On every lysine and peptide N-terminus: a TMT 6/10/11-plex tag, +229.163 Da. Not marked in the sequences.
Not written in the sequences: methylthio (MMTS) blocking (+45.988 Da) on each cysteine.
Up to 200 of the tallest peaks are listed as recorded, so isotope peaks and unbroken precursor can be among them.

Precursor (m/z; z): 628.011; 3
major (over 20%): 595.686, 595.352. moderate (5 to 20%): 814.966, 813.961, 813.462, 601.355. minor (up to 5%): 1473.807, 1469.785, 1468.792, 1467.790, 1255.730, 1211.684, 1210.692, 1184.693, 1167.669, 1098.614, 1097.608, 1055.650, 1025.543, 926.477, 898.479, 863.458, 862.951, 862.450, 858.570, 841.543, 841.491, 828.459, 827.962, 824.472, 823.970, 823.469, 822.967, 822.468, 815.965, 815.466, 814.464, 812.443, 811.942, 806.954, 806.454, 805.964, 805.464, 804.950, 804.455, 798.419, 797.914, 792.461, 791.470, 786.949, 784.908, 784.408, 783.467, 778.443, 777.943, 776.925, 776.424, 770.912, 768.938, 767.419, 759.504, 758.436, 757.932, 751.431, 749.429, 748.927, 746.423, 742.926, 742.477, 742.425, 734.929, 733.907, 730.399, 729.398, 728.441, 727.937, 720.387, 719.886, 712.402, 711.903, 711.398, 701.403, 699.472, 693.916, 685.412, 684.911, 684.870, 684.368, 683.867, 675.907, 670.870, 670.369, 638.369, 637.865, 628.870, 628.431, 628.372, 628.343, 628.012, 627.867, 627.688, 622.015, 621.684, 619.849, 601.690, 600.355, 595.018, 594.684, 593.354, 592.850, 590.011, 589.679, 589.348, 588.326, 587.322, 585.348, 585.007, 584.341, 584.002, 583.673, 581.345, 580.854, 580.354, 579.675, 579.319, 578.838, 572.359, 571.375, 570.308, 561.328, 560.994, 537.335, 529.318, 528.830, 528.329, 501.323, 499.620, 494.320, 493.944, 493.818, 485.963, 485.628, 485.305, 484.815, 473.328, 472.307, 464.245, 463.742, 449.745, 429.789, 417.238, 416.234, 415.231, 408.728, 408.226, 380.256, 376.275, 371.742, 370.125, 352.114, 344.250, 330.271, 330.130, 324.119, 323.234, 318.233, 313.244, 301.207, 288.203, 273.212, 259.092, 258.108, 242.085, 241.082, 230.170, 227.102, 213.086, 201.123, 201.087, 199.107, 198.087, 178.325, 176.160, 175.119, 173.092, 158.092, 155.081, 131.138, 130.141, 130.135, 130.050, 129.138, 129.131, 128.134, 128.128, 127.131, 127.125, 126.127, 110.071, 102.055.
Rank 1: ADIAES(ph)QVNKLR
Match probability: 99%
Not ruled out: none
Modified residues: phosphorylation on S6
Elemental formula: C72[13C]8H139N20[15N]2O27P
Calculated monoisotopic mass: 1881.0127 Da
Matched intensity: 67%
Bond coverage: 11 of 11
Order not fixed by the main ion series: none
Identified fragments:
102.055 → E immonium
126.127 → reporter
127.125 → reporter
127.131 → reporter
128.128 → reporter
128.134 → reporter
129.131 → reporter
129.138 → reporter
130.135 → reporter
130.141 → reporter
131.138 → reporter
158.092 → y1-NH3+
173.092 → AE-CO internal
175.119 → y1+
201.087 → AE internal
230.170 → intact tag
273.212 → a1+
288.203 → y2+
301.207 → b1+
323.234 → y3++
371.742 → y4-NH3++
380.256 → y4++
416.234 → b2+
417.238 → b2+ isotope
429.789 → y5++
472.307 → NK internal
485.305 → y6-NH3++
493.818 → y6++
494.320 → y6++ isotope
501.323 → a3+
528.329 → y7-H3PO4++
528.830 → y7-H3PO4++ isotope
529.318 → b3+
571.375 → VNK internal
572.359 → a4+
592.850 → y8-H3PO4++
593.354 → y8-H3PO4++ isotope
595.352 → prec-H3PO4+++
595.686 → prec-H3PO4+++ isotope
600.355 → b4+
628.012 → prec+++
628.343 → prec+++ isotope
684.911 → y10-H3PO4++
685.412 → y10-H3PO4++ isotope
701.403 → a5+
729.398 → b5+
730.399 → b5+ isotope
742.425 → y11-H3PO4++
742.477 → y4-NH3+
742.926 → y11-H3PO4++ isotope
748.927 → b10-H3PO4++
749.429 → b10-H3PO4++ isotope
759.504 → y4+
797.914 → b10++
798.419 → b6-H3PO4+
805.464 → b11-H3PO4++
805.964 → b11-H3PO4++ isotope
841.543 → y5-NH3+
858.570 → y5+
926.477 → b7-H3PO4+
1025.543 → b8-H3PO4+
1055.650 → y7-H3PO4+
1184.693 → y8-H3PO4+
1255.730 → y9-H3PO4+

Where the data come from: The specimen is from Mus musculus. Experimental condition: strain: C57BL/6J; material: quadriceps muscle; extract: TiO2 phosphopeptide enrichment (acetyl-lysine flow-through); sex: female; mixed groups: young, aged, aged + Corylin, pooled reference. The peptides result from digestion with trypsin. The measurements were made on Orbitrap Fusion Lumos.